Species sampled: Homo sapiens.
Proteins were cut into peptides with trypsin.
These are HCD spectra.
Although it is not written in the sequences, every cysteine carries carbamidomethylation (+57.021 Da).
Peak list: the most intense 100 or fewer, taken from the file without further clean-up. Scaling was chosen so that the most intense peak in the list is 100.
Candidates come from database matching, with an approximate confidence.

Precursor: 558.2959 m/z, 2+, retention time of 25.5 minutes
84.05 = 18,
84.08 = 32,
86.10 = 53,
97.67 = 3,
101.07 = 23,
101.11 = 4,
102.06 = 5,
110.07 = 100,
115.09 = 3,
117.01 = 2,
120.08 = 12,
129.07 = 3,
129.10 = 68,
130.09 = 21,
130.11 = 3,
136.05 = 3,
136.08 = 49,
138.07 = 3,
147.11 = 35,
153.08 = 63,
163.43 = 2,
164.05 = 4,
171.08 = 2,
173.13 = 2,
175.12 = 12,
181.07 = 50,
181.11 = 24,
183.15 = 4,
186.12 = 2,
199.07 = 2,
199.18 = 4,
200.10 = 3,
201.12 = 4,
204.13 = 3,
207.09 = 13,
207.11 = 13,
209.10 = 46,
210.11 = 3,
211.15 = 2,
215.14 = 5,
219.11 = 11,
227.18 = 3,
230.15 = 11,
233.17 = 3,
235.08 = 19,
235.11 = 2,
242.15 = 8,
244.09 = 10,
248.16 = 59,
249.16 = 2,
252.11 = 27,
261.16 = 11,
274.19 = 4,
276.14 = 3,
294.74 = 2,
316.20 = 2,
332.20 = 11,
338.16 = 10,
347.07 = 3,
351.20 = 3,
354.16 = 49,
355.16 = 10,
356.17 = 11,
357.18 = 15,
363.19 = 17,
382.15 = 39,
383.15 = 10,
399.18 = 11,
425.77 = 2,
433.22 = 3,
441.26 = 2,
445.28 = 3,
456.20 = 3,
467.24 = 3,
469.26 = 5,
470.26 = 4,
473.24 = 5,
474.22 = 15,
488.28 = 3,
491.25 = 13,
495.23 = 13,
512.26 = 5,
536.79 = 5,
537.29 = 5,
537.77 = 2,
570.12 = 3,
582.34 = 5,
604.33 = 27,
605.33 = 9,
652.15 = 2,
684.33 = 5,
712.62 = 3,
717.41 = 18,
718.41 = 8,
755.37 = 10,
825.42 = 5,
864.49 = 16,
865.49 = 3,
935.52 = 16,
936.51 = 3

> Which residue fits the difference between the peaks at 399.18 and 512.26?
Delta = 113.08; match: leucine or isoleucine (L/I) (residue mass 113.08).

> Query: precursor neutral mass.
It comes to 1114.577 Da, via (m/z − 1.00728) × 2.

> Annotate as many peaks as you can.
147.11: y1 +K
248.16: y2 +T
363.19: y3 +D
491.25: y4 +Q
604.33: y5 +L
717.41: y6 +I
864.49: y7 +F
935.52: y8 +A
181.07: b1 +(carb)-H
252.11: b2 +A
399.18: b3 +F
512.26: b4 +I
129.10: y1-H2O
130.09: y1-NH3
230.15: y2-H2O
473.24: y4-H2O
474.22: y4-NH3
153.08: a1
199.18: IL-CO internal
219.11: AF internal
227.18: IL internal
233.17: FI-CO internal
242.15: LQ internal
244.09: QD internal
261.16: FI internal
332.20: AFI internal
357.18: LQD internal
445.28: AFIL internal
470.26: ILQD internal
84.05: imm(Q-NH3)
84.08: imm(K-NH3)
86.10: imm(L/I)
101.07: imm(Q)
101.11: imm(K)
110.07: imm(H)
120.08: imm(F)
130.11: y1-H2O 13C
249.16: y2 13C
605.33: y5 13C
718.41: y6 13C
865.49: y7 13C

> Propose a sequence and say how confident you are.
#1 (carb)-HAFILQDTK | 99%